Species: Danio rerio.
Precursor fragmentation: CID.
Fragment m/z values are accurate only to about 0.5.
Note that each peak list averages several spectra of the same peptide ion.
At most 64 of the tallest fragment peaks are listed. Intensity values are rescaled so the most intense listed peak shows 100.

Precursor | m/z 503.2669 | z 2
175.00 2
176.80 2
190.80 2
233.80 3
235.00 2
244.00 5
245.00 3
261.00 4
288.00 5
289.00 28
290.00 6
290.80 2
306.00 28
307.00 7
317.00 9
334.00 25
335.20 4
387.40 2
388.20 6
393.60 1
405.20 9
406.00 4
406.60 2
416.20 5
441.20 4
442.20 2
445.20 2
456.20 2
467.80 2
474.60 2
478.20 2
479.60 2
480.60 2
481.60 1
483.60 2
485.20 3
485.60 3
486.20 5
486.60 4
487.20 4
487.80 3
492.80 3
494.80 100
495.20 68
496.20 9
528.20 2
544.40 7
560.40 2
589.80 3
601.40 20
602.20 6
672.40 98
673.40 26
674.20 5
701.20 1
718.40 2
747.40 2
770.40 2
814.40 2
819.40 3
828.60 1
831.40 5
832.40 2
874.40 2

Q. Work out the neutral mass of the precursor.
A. In daltons, 1004.519, from (m/z − 1.00728) × 2.

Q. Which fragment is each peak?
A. 175.00 is y1 | 306.00 is a2 | 334.00 is b2 | 405.20 is b3 | 416.20 is y3 | 495.20 is parent-NH3^2+ | 544.40 is y4 | 601.40 is y5 | 672.40 is y6 | 673.40 is y6 13C | 718.40 is b6 | 814.40 is b7-NH3 | 819.40 is y7 | 831.40 is b7 | 832.40 is b7 13C

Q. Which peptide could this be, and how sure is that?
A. WFAGQQIR
Probability correct: 0.99
Runners-up: none

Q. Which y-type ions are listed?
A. y1, y3, y4, y5, y6 and y7.

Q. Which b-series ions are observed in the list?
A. b2, b3, b6 and b7.